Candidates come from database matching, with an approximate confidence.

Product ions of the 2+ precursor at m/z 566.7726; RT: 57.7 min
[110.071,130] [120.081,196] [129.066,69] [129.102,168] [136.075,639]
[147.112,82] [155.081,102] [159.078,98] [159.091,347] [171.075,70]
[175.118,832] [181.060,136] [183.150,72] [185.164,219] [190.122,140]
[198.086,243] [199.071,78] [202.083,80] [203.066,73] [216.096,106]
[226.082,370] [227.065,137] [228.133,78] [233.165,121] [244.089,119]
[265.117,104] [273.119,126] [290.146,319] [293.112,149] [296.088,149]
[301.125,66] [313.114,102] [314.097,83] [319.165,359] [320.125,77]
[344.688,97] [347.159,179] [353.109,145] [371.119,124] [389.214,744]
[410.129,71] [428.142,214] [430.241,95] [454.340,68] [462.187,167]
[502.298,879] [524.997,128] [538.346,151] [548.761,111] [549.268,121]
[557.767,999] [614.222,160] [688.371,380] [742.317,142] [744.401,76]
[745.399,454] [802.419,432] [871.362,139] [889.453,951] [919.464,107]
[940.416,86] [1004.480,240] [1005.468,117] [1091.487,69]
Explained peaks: imm(W) (159.091), y1 (175.118), internal SGG (202.083), internal DS (203.066), a2 (216.096), b2-18 (226.082), b2-17 (227.065), b2 (244.089), y2-17 (273.119), y2 (290.146), b3-18 (313.114), b3-17 (314.097), y5^2+ (344.688), b4-17 (371.119), y3 (389.214), b5-17 (428.142), y4 (502.298), precursor-18^2+ (557.767), b6-17 (614.222), y5 (688.371), y6 (745.399), y7 (802.419), y8 (889.453), b9-18 (940.416), y9 (1004.480)
Peptide call: QDSGGWIVDR
How sure: 99%
Other contenders: -
Elemental formula: C48H73N15O17
Error: -0.2 ppm
Explained intensity: 61%
Cleavages seen: 9 of 9
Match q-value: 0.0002
Order taken from the database: none

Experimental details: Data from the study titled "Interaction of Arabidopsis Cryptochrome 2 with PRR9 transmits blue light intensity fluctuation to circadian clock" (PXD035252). Taxon: Arabidopsis thaliana. Two-week-old PRR9:PRR9-GFP seedlings, 5 h blue light; GFP-Trap immunoprecipitation, on-bead trypsin digestion; 20 cm EASY-Spray C18 nanoLC, 75 min gradient; Orbitrap Fusion Lumos DDA with HCD; Proteome Discoverer 2.4 with phosphorylation as variable modification. Experimental condition: genotype: PRR9:PRR9-GFP transgenic; material: seedlings; treatment: blue light 40 µmol m-2 s-1; time: 5 h blue light from ZT0 (ZT5); medium: MS medium with 3% sucrose; extract: GFP-Trap immunoprecipitation of PRR9-GFP, on-bead trypsin digest. Digestion of the proteins employed trypsin. Acquisition details: instrument Orbitrap Fusion Lumos, fragmentation HCD.